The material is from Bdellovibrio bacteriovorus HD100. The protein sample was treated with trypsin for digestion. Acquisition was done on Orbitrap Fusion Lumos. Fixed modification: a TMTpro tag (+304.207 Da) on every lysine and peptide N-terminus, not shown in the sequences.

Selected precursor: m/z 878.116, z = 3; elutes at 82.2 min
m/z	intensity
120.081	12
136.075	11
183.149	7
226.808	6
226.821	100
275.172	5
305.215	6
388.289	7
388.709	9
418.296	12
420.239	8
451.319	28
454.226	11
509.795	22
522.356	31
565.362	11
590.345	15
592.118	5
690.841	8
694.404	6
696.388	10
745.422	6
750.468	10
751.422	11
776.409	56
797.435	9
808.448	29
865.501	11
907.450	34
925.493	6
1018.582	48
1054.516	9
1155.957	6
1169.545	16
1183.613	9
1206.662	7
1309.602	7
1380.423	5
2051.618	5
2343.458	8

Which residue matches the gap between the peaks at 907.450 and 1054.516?
Difference 147.066, in line with phenylalanine (F) (residue mass 147.068).

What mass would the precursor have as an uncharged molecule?
(m/z − 1.00728) × 3 = 2631.326 Da.

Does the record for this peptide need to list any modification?
No, none.

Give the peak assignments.
451.32 -> y1 | 565.36 -> y2 | 694.40 -> y3 | 751.42 -> y4 | 808.45 -> y5 | 1018.58 -> y7 | 509.80 -> y7++ | 1206.66 -> y9 | 420.24 -> b1 | 590.35 -> b3 | 776.41 -> b5 | 907.45 -> b6 | 1054.52 -> b7 | 1169.55 -> b8 | 1309.60 -> b10-H2O | 454.23 -> int(PLGGE) | 120.08 -> imm. F | 305.22 -> whole tag

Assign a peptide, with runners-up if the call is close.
{"DGLGEMFDGTVSTPLGGENK": 0.99}

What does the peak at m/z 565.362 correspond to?
The peak at m/z 565.362 is the ion y2, which here means the last 2 residues (NK), charge 1+.